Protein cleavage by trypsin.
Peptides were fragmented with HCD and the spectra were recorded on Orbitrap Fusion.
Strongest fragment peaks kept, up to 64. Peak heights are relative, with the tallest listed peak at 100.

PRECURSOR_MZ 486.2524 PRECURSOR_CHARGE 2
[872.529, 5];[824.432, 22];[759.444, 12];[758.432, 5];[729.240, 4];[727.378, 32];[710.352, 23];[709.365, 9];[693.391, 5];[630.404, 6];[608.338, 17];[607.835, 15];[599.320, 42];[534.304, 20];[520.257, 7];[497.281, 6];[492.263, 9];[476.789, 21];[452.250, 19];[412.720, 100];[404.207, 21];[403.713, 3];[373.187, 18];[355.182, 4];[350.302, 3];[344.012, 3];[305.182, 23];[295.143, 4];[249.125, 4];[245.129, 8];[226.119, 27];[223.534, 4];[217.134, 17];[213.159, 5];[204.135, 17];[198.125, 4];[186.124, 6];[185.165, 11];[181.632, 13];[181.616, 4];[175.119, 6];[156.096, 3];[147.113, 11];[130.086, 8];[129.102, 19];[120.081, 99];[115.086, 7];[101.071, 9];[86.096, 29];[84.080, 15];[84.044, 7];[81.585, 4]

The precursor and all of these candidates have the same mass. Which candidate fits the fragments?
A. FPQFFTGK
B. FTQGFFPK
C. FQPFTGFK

A fits best. A count of matched b and y ions gives 11 for A, 4 for B and 7 for C.

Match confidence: secure
Assigned peaks:
147.113	y1
204.135	y2
305.182	y3
452.250	y4
599.320	y5
727.378	y6
824.432	y7
412.720	y7^2+
245.129	b2
373.187	b3
520.257	b4
129.102	y1-H2O
130.086	y1-NH3
186.124	y2-H2O
709.365	y6-H2O
710.352	y6-NH3
403.713	y7-H2O^2+
404.207	y7-NH3^2+
217.134	a2
492.263	a4
198.125	PQ-CO internal
226.119	PQ internal
249.125	FT internal
295.143	FF internal
84.044	imm Q-NH3
84.080	imm K-NH3
101.071	imm Q
120.081	imm F